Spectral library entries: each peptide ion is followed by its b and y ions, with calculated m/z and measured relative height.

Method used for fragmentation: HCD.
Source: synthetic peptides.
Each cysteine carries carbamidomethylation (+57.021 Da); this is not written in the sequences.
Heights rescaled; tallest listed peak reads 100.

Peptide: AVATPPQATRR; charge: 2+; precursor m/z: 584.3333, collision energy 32
171.113 : 29 [b2], 175.119 : 17 [y1], 242.150 : 29 [b3], 343.198 : 15 [b4],
364.712 : 7 [y6(2+)], 413.238 : 100 [y7(2+)], 432.268 : 1 [y3], 463.762 : 23 [y8(2+)],
499.281 : 23 [y9(2+)], 548.815 : 5 [y10(2+)], 631.363 : 1 [y5], 728.416 : 13 [y6],
825.469 : 48 [y7], 926.517 : 5 [y8], 993.548 : 9 [b10], 997.554 : 7 [y9]

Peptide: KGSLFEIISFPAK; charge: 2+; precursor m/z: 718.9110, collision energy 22
147.113 : 21 [y1], 186.124 : 11 [b2], 315.203 : 100 [y3], 386.240 : 16 [b4],
462.271 : 24 [y4], 533.308 : 7 [b5], 549.303 : 26 [y5], 775.435 : 29 [b7],
888.519 : 21 [b8], 904.514 : 13 [y8], 975.551 : 14 [b9], 1051.582 : 20 [y9],
1122.619 : 51 [b10], 1251.698 : 9 [y11], 1290.709 : 19 [b12], 1308.720 : 48 [y12]

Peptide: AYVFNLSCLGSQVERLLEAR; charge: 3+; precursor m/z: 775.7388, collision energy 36
175.119 : 39 [y1], 235.108 : 100 [b2], 246.156 : 53 [y2], 334.176 : 23 [b3],
375.199 : 12 [y3], 488.283 : 6 [y4], 601.367 : 11 [y5], 629.349 : 20 [y11(2+)],
685.891 : 17 [y12(2+)], 765.906 : 30 [y13(2+)], 809.422 : 91 [y14(2+)], 865.965 : 35 [y15(2+)],
922.986 : 58 [y16(2+)], 996.520 : 86 [y17(2+)], 1046.054 : 25 [y18(2+)]

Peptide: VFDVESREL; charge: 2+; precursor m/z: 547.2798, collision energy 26
132.102 : 1 [y1], 247.144 : 24 [b2], 261.145 : 1 [y2], 362.171 : 24 [b3],
366.698 : 1 [y6(2+)], 417.246 : 2 [y3], 424.211 : 1 [y7(2+)], 461.239 : 3 [b4],
481.733 : 1 [b8(2+)], 497.746 : 6 [y8(2+)], 504.278 : 15 [y4], 590.282 : 1 [b5],
633.320 : 33 [y5], 732.389 : 24 [y6], 833.415 : 2 [b7], 847.416 : 100 [y7],
962.458 : 2 [b8], 994.484 : 21 [y8]

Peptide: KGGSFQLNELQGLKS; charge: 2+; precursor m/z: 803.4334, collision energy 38
186.124 : 9 [b2], 234.145 : 100 [y2], 243.145 : 9 [b3], 330.177 : 9 [b4],
347.229 : 8 [y3], 404.250 : 28 [y4], 477.246 : 16 [b5], 481.241 : 23 [b9(2+)],
532.309 : 11 [y5], 605.304 : 30 [b6], 630.323 : 7 [b12(2+)], 645.393 : 11 [y6],
718.388 : 33 [b7], 774.436 : 5 [y7], 832.431 : 25 [b8], 888.479 : 12 [y8],
961.474 : 50 [b9], 1001.563 : 8 [y9], 1074.558 : 22 [b10], 1129.621 : 4 [y10],
1202.616 : 4 [b11], 1259.638 : 12 [b12]

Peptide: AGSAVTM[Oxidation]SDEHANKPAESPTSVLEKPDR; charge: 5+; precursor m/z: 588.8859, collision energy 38
129.066 : 47 [b2], 175.119 : 85 [y1], 194.103 : 2 [y3(2+)], 216.098 : 46 [b3],
258.150 : 20 [y4(2+)], 287.135 : 16 [b4], 290.146 : 4 [y2], 322.672 : 3 [y5(2+)],
379.214 : 21 [y6(2+)], 381.212 : 7 [y10(3+)], 387.199 : 100 [y3], 428.748 : 5 [y7(2+)],
472.264 : 9 [y8(2+)], 509.267 : 13 [y14(3+)], 515.294 : 69 [y4], 522.788 : 8 [y9(2+)],
571.314 : 45 [y10(2+)], 614.830 : 27 [y11(2+)], 634.286 : 4 [b7], 644.336 : 77 [y5],
659.345 : 12 [y18(3+)], 679.352 : 8 [y12(2+)], 702.359 : 5 [y19(3+)], 708.315 : 4 [b14(2+)],
714.870 : 5 [y13(2+)], 757.420 : 64 [y6], 763.396 : 34 [y14(2+)], 769.712 : 7 [y21(3+)],
852.406 : 6 [y23(3+)], 856.489 : 19 [y7], 900.397 : 4 [b18(2+)], 919.984 : 5 [y17(2+)],
943.521 : 27 [y8], 1044.568 : 16 [y9], 1141.621 : 34 [y10], 1228.653 : 14 [y11],
1357.696 : 8 [y12], 1525.786 : 6 [y14]